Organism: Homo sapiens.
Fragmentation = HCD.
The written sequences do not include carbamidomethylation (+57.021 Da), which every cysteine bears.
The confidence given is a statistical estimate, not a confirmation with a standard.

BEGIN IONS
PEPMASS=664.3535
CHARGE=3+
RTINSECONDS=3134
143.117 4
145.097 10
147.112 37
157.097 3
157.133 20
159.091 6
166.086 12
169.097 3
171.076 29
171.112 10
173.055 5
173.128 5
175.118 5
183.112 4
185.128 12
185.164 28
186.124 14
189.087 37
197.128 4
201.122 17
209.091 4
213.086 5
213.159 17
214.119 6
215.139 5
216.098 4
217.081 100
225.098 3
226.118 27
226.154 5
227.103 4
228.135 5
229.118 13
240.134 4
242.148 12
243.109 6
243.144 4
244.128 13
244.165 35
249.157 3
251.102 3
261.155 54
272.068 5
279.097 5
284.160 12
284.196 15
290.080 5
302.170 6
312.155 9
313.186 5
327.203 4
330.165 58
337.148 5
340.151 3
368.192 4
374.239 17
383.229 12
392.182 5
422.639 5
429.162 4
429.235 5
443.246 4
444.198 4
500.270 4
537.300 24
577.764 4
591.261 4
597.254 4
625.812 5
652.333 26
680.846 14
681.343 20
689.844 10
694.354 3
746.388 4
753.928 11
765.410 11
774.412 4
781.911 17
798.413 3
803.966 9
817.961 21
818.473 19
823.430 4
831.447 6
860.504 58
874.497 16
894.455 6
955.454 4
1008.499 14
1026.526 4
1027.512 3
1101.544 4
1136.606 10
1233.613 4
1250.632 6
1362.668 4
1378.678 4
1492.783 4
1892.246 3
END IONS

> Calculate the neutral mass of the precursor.
1990.039 Da, the result of (m/z minus 1.00728) times 3.

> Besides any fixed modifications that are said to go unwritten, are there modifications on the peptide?
No modification to report.

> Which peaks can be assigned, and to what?
147.112	y1
261.155	y2
374.239	y3
537.300	y4
652.333	y5
765.410	y6
894.455	y7
1008.499	y8
1136.606	y9
1250.632	y10
625.812	y10^2
1378.678	y11
689.844	y11^2
746.388	y12^2
781.911	y13^2
831.447	y14^2
217.081	b2
330.165	b3
429.235	b4
500.270	b5
243.144	y2-18
244.128	y2-17
1233.613	y10-17
680.846	y11-18^2
681.343	y11-17^2
312.155	b3-18
189.087	a2
302.170	a3
143.117	int VA-28
157.133	int AI-28
171.112	int VA
185.128	int AI
185.164	int LV-28
201.122	int DL-28
213.159	int LV
228.135	int LN
229.118	int DL
242.148	int IQ
243.109	int QN
251.102	int DY-28
279.097	int DY
284.196	int LVA
313.186	int AIQ
392.182	int IDY

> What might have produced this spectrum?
{"TDLVAIQNKNEIDYLNK": "99%"}

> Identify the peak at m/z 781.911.
The ion y13^2 accounts for m/z 781.911: the last 13 residues (AIQNKNEIDYLNK), charge 2+.

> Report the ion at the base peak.
It is b2 at m/z 217.081: the first 2 residues (TD), charge 1+.

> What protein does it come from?
P-selectin (SELP, P16109), residues 65 to 81.

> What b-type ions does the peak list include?
b2, b3, b4 and b5.